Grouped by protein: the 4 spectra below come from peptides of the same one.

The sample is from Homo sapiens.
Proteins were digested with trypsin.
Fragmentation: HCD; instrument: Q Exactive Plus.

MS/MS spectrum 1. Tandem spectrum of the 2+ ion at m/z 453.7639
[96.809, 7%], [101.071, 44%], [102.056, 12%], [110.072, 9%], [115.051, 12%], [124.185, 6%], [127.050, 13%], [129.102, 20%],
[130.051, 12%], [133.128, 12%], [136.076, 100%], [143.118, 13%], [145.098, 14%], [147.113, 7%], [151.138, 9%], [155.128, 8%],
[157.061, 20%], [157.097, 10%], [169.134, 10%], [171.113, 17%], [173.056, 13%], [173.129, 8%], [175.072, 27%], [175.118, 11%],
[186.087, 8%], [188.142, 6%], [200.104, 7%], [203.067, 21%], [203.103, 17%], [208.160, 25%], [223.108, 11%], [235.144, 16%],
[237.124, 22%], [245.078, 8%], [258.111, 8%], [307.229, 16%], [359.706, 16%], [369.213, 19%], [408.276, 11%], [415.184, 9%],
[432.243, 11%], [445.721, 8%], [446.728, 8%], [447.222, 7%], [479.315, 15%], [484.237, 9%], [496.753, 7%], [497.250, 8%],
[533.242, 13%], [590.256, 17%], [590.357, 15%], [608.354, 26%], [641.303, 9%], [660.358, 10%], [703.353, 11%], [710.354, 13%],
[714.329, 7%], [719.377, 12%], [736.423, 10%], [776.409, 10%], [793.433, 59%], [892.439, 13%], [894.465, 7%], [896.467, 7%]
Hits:
- LGQEATVGK(+4) (confidence 99%)
Annotation: 793.433: y8 | 101.071: Q immonium | 608.354: y6 | 208.160: y2 | 171.113: b2 | 307.229: y3 | 359.706: y7-H2O^2 | 479.315: y5 | 143.118: a2 | 719.377: y7-NH3 | 133.128: y1-H2O | 102.056: E immonium | 408.276: y4 | 776.409: y8-NH3 | 736.423: y7 | 151.138: y1

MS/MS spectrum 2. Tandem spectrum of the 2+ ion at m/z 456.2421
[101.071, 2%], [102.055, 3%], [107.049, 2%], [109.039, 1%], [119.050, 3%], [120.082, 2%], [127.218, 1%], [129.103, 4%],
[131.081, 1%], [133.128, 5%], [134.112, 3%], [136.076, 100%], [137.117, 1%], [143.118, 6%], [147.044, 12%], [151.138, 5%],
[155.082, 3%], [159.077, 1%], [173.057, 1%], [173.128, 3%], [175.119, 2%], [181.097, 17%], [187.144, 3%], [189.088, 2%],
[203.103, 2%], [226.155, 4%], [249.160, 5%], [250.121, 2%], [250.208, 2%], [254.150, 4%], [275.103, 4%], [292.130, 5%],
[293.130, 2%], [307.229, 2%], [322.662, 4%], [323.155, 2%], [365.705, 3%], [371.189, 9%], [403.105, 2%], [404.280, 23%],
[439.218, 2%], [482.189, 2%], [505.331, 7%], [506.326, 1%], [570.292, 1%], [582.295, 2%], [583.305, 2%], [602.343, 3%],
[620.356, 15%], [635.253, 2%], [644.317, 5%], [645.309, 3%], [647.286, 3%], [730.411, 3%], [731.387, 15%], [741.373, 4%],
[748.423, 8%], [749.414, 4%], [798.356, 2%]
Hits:
- YQDTPGVK(+4) (confidence 99%)
Annotation: 136.076: Y immonium | 404.280: y4 | 620.356: y6 | 731.387: y7-NH3 | 748.423: y7 | 505.331: y5 | 133.128: y1-H2O | 292.130: b2 | 151.138: y1 | 275.103: b2-NH3 | 254.150: int(PGV) | 155.082: int(PG) | 134.112: y1-NH3 | 365.705: y7-H2O^2 | 602.343: y6-H2O | 730.411: y7-H2O | 101.071: Q immonium | 250.208: y2 | 307.229: y3

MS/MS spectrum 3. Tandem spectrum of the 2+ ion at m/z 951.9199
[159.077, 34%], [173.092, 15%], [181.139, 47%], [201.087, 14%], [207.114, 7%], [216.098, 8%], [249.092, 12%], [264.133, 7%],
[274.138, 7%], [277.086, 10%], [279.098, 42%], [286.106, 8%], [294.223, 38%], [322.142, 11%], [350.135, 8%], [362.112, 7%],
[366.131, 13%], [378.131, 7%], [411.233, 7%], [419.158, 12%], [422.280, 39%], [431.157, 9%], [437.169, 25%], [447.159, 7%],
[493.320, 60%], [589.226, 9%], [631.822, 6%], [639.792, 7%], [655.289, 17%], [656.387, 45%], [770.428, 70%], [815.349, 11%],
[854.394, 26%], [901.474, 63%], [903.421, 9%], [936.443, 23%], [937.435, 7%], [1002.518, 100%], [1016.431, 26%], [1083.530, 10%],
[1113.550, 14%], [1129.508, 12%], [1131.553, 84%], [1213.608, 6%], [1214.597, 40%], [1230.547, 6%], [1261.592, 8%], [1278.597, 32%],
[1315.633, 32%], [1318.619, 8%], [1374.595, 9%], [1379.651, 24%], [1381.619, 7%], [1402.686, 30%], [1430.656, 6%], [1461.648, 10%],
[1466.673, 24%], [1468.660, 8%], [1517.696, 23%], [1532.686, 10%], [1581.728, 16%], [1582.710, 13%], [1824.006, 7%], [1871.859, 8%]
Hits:
- SAYDSTM(ox)ETMNYAQIR(+6) (confidence 99%)
Annotation: 1002.518: y8 | 1131.553: y9 | 770.428: y6 | 901.474: y7 | 493.320: y4 | 181.139: y1 | 656.387: y5 | 279.098: int(YD) | 1214.597: y10-CH4SO | 422.280: y3 | 294.223: y2 | 159.077: b2 | 1278.597: y10 | 1402.686: y12-CH4SO | 437.169: b4 | 1379.651: y11 | 1466.673: y12 | 1517.696: y13-CH4SO | 1581.728: y13 | 1113.550: y9-H2O | 366.131: int(YDS) | 419.158: b4-H2O | 249.092: int(TM(ox)) | 322.142: b3 | 277.086: int(M(ox)E) | 350.135: int(AYD) | 639.792: y10^2

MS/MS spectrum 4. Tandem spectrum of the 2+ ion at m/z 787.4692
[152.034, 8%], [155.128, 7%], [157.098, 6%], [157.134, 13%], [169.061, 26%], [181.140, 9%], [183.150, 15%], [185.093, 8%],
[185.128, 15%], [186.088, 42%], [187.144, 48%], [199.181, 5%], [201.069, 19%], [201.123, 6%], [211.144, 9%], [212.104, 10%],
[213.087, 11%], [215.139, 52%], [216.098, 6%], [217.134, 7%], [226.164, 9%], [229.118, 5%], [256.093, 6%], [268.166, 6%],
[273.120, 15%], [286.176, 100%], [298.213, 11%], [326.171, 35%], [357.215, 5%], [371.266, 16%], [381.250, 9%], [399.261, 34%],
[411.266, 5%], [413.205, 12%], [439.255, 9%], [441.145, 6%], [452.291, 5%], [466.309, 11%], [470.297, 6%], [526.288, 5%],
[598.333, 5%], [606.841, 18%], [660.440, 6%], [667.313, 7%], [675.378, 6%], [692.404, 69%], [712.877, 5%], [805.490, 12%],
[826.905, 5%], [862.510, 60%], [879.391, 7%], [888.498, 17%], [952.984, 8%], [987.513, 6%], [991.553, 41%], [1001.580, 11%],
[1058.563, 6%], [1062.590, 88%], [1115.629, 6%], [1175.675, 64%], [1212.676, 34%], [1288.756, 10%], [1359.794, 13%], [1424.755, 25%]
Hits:
- TIAIIAEGIPEALTR(+6) (confidence 99%)
Annotation: 286.176: b3 | 1062.590: y10 | 692.404: y6 | 1175.675: y11 | 862.510: y8 | 215.139: b2 | 187.144: a2 | 991.553: y9 | 399.261: b4 | 371.266: a4 | 185.128: int(IA) | 183.150: int(IP-CO) | 157.134: int(IA-CO) | 1359.794: y13 | 805.490: y7 | 298.213: int(IAI) | 466.309: y4 | 1288.756: y12 | 211.144: int(IP) | 381.250: b4-H2O | 181.140: y1 | 675.378: y6-NH3 | 268.166: b3-H2O

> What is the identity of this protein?
ATP-citrate synthase (ACLY, P53396).

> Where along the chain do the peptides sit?
LGQEATVGK (89-97), SAYDSTMETMNYAQIR (577-592), TIAIIAEGIPEALTR (593-607), YQDTPGVK (704-711).

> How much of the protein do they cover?
The peptides include 48 of the 1101 residues of the protein (4%).